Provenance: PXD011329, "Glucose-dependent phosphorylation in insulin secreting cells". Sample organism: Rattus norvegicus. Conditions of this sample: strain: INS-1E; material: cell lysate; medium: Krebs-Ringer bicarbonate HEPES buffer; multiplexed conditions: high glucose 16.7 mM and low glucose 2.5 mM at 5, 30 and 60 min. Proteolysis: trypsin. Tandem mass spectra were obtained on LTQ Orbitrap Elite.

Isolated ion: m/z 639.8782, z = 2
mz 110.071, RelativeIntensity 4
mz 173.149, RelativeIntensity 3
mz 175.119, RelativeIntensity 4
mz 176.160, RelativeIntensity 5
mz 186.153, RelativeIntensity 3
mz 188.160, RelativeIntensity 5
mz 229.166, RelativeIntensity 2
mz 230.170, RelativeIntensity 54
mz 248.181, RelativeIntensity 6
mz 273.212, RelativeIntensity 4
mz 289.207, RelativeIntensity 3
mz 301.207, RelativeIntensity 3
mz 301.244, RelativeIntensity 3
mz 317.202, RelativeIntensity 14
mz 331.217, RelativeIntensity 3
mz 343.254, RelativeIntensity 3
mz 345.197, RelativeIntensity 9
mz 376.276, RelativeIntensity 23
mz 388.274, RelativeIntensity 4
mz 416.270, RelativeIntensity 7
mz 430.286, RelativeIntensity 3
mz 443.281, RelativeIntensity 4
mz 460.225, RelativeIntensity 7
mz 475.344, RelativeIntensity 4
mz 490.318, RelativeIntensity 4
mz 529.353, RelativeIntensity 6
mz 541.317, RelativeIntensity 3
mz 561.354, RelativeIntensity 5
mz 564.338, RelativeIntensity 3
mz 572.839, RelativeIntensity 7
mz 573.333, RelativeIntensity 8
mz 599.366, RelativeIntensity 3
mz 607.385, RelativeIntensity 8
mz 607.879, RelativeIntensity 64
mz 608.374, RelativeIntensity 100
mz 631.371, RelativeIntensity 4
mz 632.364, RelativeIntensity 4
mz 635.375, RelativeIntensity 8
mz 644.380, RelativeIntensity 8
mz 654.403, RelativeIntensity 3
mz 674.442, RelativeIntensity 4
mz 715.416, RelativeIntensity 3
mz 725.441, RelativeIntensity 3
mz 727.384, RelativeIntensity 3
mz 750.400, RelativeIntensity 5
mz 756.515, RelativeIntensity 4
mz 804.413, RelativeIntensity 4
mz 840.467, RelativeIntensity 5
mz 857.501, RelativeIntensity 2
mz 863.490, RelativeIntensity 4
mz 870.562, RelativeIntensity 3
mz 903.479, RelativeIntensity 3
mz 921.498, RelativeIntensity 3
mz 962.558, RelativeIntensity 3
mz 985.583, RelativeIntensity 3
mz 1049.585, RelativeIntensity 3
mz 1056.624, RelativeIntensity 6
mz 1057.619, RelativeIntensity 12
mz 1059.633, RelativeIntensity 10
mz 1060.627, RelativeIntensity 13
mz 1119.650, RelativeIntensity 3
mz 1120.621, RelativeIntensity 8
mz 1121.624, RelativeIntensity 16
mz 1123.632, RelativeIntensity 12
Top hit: [TMT6plex]-SVIDC[Carbamidomethyl]VK[TMT6plex]
Match probability: 99%
Also possible: none found
Modifications: a TMT 6/10/11-plex tag on the N-terminus, carbamidomethylation on C5 and a TMT 6/10/11-plex tag on K7; Molecular formula: C50[13C]8H101N11[15N]2O16S; Theoretical neutral mass: 1277.7419 Da; Precursor mass error: -0.0 ppm; Share of listed intensity explained: 28%; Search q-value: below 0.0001; Precursor neutral mass: 1277.742 Da; Residues whose order the peaks leave open: none
Fragment ions:
intact tag: 230.170
a1: 289.207
b1: 317.202
y1: 376.276
a2: 388.274
b2: 416.270
y2: 475.344
b3: 529.353
p-NH3++: 631.371
y3: 635.375
b4: 644.380
y4: 750.400
b5: 804.413
y5: 863.490
b6: 903.479
y6: 962.558